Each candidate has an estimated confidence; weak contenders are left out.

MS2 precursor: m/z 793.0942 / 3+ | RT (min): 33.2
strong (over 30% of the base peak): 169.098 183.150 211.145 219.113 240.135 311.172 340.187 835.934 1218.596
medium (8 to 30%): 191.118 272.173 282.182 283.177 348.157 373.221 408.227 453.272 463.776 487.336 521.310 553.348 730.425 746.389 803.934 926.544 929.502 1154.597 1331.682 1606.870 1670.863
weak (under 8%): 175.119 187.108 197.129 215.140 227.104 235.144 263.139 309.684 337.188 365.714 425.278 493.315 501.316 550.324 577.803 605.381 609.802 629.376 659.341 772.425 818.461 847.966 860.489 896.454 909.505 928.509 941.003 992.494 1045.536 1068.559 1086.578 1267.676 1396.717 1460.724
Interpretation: SVPAAAPIPIELPEGM[+15.9949]WDRIAK
How sure: 90%
Also possible: nothing close
Formula: C108H173N27O31S
Monoisotopic mass: 2376.2512 Da
Mass error: +4.0 ppm
Cleavages seen: 8 of 21
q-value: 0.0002
Neutral mass: 2376.261 Da
Stretches of unproven order: S1-V2, P3-A6, P7-I8, P9-I10, P13-E14, G15-D18, R19-K22
Assigned peaks: y4 at 487.336, y8 at 992.494, y10 at 1218.596, y10^2 at 609.802, y11 at 1331.682, y12 at 1460.724, y14 at 1670.863, y14^2 at 835.934, y16^2 at 941.003, b2 at 187.108, y8-CH4SO at 928.509, y10-CH4SO at 1154.597, y10-CH4SO^2 at 577.803, y11-CH4SO at 1267.676, y12-CH4SO at 1396.717, y14-CH4SO at 1606.870, y14-CH4SO^2 at 803.934, b2-H2O at 169.098, b4-H2O at 337.188, b5-H2O at 408.227, internal-PAA at 240.135, internal-API at 282.182, internal-PAAA at 311.172, internal-PIE at 340.187, internal-IPIE at 453.272, internal-PAAAPI at 521.310, internal-PIPIE at 550.324

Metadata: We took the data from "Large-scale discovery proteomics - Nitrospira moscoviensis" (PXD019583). The analysed material came from Nitrospira moscoviensis. Recorded for this sample: strain: M-1; genome: NZ_CP011801.1; material: cells; medium: NOB mineral salts medium with nitrite; setting: membrane bioreactor, steady state; extract: membrane protein fraction (DDM solubilised). Cleavage enzyme: trypsin. Instrument: Q Exactive.